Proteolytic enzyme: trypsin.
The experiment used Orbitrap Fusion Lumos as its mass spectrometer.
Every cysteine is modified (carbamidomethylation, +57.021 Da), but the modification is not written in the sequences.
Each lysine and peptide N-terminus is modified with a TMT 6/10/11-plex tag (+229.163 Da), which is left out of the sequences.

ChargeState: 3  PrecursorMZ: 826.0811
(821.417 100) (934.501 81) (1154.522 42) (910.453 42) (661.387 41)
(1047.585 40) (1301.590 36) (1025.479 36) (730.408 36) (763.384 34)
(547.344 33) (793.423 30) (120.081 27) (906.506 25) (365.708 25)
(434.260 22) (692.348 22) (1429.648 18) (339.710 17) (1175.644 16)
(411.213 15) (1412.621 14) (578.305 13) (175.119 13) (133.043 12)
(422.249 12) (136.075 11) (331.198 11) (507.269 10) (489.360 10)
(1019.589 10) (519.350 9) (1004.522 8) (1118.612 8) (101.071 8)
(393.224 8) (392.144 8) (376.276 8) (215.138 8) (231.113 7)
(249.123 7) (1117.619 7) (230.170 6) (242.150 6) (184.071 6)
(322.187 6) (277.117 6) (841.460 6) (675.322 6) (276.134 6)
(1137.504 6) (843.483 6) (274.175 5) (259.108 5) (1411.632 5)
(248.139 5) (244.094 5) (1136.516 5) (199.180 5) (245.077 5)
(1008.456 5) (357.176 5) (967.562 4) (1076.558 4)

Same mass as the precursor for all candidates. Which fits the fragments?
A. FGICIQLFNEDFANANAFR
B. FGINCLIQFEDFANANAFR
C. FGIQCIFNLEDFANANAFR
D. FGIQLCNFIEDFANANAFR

FGINCLIQFEDFANANAFR, listed as B. The counts of b and y ions that match are 12 for A, 19 for B, 13 for C and 12 for D.

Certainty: 99%
Marked peaks:
y1	175.119
y2	322.187
y3	393.224
y4	507.269
y5	578.305
y6	692.348
y7	763.384
y8	910.453
y9	1025.479
y10	1154.522
y11	1301.590
y12	1429.648
b2	434.260
b3	547.344
b4	661.387
b5	821.417
b6	934.501
b7	1047.585
b8	1175.644
y6-NH3	675.322
y9-NH3	1008.456
y10-H2O	1136.516
y10-NH3	1137.504
y12-H2O	1411.632
y12-NH3	1412.621
a3	519.350
a5	793.423
a6	906.506
a7	1019.589
internal-IQ	242.150
internal-ED	245.077
internal-QF-CO	248.139
internal-FE-CO	249.123
internal-FE-H2O	259.108
internal-QF	276.134
internal-FE	277.117
internal-FED	392.144
imm(Q)	101.071
imm(F)	120.081
imm(C(cam))	133.043
tag ion	230.170